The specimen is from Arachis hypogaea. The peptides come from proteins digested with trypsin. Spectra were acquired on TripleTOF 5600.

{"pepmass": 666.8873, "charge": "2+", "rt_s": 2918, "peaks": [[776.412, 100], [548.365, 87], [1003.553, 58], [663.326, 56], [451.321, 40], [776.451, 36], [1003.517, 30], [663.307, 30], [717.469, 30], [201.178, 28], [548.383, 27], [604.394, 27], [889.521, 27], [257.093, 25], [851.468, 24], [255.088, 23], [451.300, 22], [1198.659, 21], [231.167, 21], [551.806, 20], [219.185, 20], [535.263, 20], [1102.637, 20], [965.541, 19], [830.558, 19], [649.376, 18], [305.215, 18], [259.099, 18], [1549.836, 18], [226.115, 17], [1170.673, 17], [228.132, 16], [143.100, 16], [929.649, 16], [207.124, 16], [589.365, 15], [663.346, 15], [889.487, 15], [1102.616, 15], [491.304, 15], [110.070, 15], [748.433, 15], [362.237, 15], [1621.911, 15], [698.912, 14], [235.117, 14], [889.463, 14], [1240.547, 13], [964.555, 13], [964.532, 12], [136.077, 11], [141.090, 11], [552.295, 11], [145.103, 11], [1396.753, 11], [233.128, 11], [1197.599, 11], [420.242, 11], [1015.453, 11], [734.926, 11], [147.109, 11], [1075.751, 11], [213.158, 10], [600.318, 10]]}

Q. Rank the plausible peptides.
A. [iTRAQ8plex]-DDQILNVLV - confident

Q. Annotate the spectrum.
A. 231.17 = y2+, 420.24 = b1+, 535.26 = b2+, 663.33 = b3+, 776.41 = b4+, 889.49 = b5+, 1003.55 = b6+, 1102.62 = b7+, 1198.66 = b8-NH3+, 305.22 = tag ion